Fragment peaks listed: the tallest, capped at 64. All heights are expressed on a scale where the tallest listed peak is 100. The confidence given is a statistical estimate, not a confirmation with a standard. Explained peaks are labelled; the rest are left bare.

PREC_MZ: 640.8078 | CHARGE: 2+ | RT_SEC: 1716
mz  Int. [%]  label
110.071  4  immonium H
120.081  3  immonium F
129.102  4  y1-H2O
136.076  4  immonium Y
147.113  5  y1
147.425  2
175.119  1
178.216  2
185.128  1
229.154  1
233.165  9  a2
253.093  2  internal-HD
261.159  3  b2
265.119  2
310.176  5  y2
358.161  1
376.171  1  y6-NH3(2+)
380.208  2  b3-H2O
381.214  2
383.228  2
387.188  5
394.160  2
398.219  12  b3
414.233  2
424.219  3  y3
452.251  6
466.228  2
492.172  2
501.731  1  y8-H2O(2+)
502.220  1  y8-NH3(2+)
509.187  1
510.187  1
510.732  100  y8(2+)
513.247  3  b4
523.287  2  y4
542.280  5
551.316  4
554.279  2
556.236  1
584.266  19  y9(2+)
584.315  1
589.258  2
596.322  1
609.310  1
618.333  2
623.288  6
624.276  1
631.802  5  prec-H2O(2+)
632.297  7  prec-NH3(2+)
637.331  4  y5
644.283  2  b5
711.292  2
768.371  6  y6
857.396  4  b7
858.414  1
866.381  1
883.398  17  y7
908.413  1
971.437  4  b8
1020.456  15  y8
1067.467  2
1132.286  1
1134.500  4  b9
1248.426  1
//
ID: LFHDMNVNYK
Estimated confidence: very strong
Mods: none | Elemental formula: C58H85N15O16S | Monoisotopic mass: 1279.6019 Da | Precursor mass error: -0.7 ppm | Bonds covered: 9 of 9

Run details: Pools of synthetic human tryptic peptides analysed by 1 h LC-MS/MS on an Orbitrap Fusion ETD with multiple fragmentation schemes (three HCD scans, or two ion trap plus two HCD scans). Experimental condition: run type: standard. Method used for fragmentation: HCD. Material: synthetic peptides.